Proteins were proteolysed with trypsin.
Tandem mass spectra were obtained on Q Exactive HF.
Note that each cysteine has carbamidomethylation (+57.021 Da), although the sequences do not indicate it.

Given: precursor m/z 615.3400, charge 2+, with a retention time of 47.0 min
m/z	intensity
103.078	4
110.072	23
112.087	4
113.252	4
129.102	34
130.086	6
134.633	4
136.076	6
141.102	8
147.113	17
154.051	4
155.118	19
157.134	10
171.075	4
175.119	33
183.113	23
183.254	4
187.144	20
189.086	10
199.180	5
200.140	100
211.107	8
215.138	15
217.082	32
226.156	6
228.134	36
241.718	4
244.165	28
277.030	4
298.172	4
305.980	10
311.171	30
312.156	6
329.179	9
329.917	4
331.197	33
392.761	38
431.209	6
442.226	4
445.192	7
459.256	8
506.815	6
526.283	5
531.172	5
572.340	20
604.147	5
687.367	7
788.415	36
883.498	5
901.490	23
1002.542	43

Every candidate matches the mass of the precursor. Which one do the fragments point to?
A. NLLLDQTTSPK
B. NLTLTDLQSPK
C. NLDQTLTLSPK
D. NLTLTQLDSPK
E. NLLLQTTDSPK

B, peptide NLTLTDLQSPK.

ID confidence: 0.99
Peak labels:
a2+: 200.140
y9+: 1002.542
y7+: 788.415
b2+: 228.134
y1-H2O+: 129.102
y3+: 331.197
int TD: 217.082
b3-H2O+: 311.171
y2+: 244.165
y8+: 901.490
y5+: 572.340
int LT-CO: 187.144
y1+: 147.113
int LT: 215.138
int TD-CO: 189.086
b3+: 329.179
y4+: 459.256
b2-NH3+: 211.107
y6+: 687.367
b3-NH3+: 312.156
y1-NH3+: 130.086
y2-H2O+: 226.156
b5-NH3+: 526.283
y4-NH3+: 442.226